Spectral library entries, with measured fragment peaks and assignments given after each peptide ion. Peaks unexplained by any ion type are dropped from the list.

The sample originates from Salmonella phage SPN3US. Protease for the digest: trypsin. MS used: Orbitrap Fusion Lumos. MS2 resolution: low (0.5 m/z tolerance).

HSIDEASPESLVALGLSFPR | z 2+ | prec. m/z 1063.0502
175.1 13 y1
197.1 14 a2
207.2 10 b2-H2O
225.1 100 b2
255.2 10 y2-NH3
272.1 25 y2
320.2 10 b3-H2O
338.2 34 b3
435.2 12 b4-H2O
453.2 50 b4
506.2 15 y4
554.3 13 a5
564.3 13 b5-H2O
582.1 32 b5
625.3 12 a6
635.2 19 b6-H2O
653.3 37 b6
676.4 39 y6
722.3 37 b7-H2O
740.3 44 b7
789.5 20 y7
860.4 39 y8
959.6 20 y9
1054.0 33 p-H2O^2
1159.7 22 y11
1385.7 50 y13
1386.7 11 y13+i
1472.7 15 y14
1543.8 10 y15
Match confidence: 0.99

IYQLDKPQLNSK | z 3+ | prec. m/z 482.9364
129.2 45 y1-H2O
136.2 100 imm. Y
147.2 16 y1
217.2 27 y2-NH3
249.2 57 a2
277.2 12 b2
348.3 18 y3
407.9 14 y7^2
461.2 17 y4
465.3 18 y8^2
521.9 27 y9^2
585.9 22 y10^2
667.5 27 y11^2
686.4 57 y6
929.5 13 y8
Match confidence: 0.98

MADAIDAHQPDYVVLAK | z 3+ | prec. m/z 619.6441
104.1 63 imm. M
110.1 20 imm. H
129.2 26 y1-H2O
130.1 50 y1-NH3
147.1 26 y1
175.1 100 a2
203.2 41 b2
218.2 32 y2
318.1 38 b3
331.2 34 y3
389.2 14 b4
430.3 22 y4
585.4 26 y10^2
678.4 18 y12^2
735.0 20 y13^2
770.6 24 y14^2
828.1 56 y15^2
863.6 41 y16^2
904.5 71 y8
905.5 13 y8+i
1032.6 17 y9
Match confidence: 0.99

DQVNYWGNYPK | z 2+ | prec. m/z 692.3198
129.2 11 y1-H2O
136.1 9 imm. Y
147.2 9 y1
216.2 7 a2
226.1 12 b2-H2O or y2-H2O
227.1 16 b2-NH3
244.2 100 y2 or b2
343.2 11 b3
407.2 9 y3
457.4 8 b4
521.3 9 y4
561.3 6 y5-NH3
578.3 24 y5
620.4 8 b5
683.5 10 p-H2O^2
764.4 21 y6
927.4 15 y7
1041.5 24 y8
1140.6 13 y9
Match confidence: 0.99